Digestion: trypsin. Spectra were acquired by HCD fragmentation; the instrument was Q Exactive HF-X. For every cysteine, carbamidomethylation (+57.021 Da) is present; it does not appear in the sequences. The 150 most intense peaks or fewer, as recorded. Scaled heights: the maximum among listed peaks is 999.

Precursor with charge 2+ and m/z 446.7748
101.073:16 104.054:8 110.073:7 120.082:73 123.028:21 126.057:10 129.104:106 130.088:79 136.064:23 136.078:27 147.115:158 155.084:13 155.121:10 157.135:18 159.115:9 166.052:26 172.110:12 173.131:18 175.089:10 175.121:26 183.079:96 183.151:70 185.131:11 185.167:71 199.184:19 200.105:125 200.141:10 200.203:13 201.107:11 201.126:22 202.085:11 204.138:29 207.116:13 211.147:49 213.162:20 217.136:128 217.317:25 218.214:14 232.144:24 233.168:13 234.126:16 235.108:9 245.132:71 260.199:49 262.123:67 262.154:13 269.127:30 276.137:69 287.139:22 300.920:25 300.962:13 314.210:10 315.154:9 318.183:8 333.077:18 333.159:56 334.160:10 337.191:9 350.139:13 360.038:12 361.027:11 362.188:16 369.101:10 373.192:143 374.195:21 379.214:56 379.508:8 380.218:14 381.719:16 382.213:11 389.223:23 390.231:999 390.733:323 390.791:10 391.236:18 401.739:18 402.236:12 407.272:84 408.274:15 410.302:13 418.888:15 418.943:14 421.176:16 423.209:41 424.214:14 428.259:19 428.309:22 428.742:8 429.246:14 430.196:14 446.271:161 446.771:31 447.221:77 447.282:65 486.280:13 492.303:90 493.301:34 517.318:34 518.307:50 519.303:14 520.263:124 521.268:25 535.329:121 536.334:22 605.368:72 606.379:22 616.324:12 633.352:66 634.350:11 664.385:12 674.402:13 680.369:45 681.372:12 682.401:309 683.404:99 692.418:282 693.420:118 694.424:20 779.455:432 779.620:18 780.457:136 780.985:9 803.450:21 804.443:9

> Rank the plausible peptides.
IPFQFLK (0.99)

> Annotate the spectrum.
101.073 = imm. Q, 120.082 = imm. F, 129.104 = y1-H2O, 130.088 = y1-NH3, 147.115 = y1, 183.151 = a2, 211.147 = b2, 217.136 = int(PF-CO), 245.132 = int(PF), 260.199 = y2, 276.137 = int(FQ), 373.192 = int(PFQ), 374.195 = int(PFQ) M+1, 381.719 = y6-NH3 2+, 389.223 = int(QFL), 390.231 = y6 2+, 390.733 = y6 2+ M+1, 391.236 = y6 2+ M+2, 407.272 = y3, 408.274 = y3 M+1, 423.209 = int(FQF), 424.214 = int(FQF) M+1, 446.771 = precursor 2+, 486.280 = b4, 517.318 = y4-H2O, 518.307 = y4-NH3, 520.263 = int(PFQF), 521.268 = int(PFQF) M+1, 535.329 = y4, 536.334 = y4 M+1, 616.324 = b5-NH3, 633.352 = b5, 634.350 = b5 M+1, 682.401 = y5, 683.404 = y5 M+1, 779.455 = y6, 780.457 = y6 M+1

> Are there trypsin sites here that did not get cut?
No missed sites.

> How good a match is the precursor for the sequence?
The calculated m/z equals 446.7682; accordingly, the error equals +14.8 ppm.